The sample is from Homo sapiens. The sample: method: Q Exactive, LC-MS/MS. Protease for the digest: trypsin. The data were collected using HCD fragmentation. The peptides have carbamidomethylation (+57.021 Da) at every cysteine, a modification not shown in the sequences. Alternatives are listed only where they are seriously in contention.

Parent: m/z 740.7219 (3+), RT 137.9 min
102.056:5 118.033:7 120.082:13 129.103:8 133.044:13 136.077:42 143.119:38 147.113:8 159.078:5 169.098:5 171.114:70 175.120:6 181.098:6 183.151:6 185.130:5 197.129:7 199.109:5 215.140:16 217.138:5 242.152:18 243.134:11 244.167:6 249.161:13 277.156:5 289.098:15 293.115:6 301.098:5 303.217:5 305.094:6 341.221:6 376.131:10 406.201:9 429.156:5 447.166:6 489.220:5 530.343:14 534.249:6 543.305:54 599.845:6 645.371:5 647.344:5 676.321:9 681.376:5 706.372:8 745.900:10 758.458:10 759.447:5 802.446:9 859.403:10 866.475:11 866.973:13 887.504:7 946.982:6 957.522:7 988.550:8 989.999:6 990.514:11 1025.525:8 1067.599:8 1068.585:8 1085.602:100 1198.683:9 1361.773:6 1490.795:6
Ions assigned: 102.056 -> imm. E, 129.103 -> y(1)-H2O, 133.044 -> imm. C(cam), 136.077 -> imm. Y, 143.119 -> a(2), 147.113 -> y(1), 159.078 -> internal AS, 171.114 -> b(2), 181.098 -> internal PT-H2O, 185.130 -> internal AI, 199.109 -> internal PT, 215.140 -> internal IQ(deam)-CO, 242.152 -> b(3), 243.134 -> internal IQ(deam), 249.161 -> internal YI-CO, 277.156 -> internal YI, 289.098 -> internal CGA, 293.115 -> internal Q(deam)Y, 303.217 -> y(2), 305.094 -> internal SCG, 376.131 -> internal ASCG, 406.201 -> internal IQ(deam)Y, 489.220 -> b(5), 530.343 -> y(4), 543.305 -> y(9)++, 599.845 -> y(10)++, 645.371 -> y(5), 681.376 -> y(11)++, 745.900 -> y(12)++, 758.458 -> y(6), 802.446 -> y(13)++, 859.403 -> b(9), 866.475 -> y(15)++, 866.973 -> y(15)++ iso1, 887.504 -> y(7), 988.550 -> y(8), 989.999 -> y(17)++, 1025.525 -> y(18)++, 1067.599 -> y(9)-H2O, 1068.585 -> y(9)-NH3, 1085.602 -> y(9), 1198.683 -> y(10), 1490.795 -> y(12)
Top hit: VAASCGAIQ(deam)YIPTELDQVRK
Assignment confidence: secure, 99%
Alternatives: n/a
PTMs: deamidation on Q9 | Calculated monoisotopic mass: 2219.1256 Da | Error: +8.2 ppm | Share of listed intensity explained: 82% | Precursor neutral mass: 2219.144 Da | Residues whose order the peaks leave open: V1-A2, S4-C5, G6-A7, Q17-V18